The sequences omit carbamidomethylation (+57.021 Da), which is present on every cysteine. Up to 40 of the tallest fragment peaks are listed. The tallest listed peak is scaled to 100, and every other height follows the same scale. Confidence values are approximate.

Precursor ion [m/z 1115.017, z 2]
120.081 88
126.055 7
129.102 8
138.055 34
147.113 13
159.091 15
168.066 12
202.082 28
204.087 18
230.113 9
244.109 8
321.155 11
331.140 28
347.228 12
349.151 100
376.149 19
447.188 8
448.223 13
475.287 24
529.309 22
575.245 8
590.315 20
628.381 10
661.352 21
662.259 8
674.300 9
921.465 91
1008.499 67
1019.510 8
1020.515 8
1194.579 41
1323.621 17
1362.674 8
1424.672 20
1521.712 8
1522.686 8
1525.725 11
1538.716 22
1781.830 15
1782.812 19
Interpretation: NSFVGWNTEWSPYADQSIK (very strong)
PTMs: none; Chemical formula: C102H141N25O32; Theoretical neutral mass: 2228.0174 Da; Matched intensity: 77%; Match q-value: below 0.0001; Source protein: Angiotensin-converting enzyme 2 (Ace2, Q8R0I0); Location: 601-619; Organism: Mus musculus; Precursor neutral mass: 2228.019 Da
Annotation:
  120.081 immonium F
  129.102 y1-H2O
  147.113 y1
  159.091 immonium W
  202.082 b2
  244.109 internal GW
  321.155 a3
  331.140 b3-H2O
  347.228 y3
  349.151 b3
  447.188 internal PYAD
  448.223 b4
  475.287 y4
  575.245 internal PYADQ
  590.315 y5
  661.352 y6
  674.300 b6-NH3
  921.465 y8
  1008.499 y9
  1194.579 y10
  1323.621 y11
  1424.672 y12
  1538.716 y13
  1781.830 y15

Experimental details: Source species: Mus musculus. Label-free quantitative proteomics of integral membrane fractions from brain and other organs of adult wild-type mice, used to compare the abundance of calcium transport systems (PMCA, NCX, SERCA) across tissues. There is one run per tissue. The sample: genotype: wild type; material: kidney; extract: integral membrane fraction (carbonate-extracted); time: adult. Digestion enzyme: trypsin.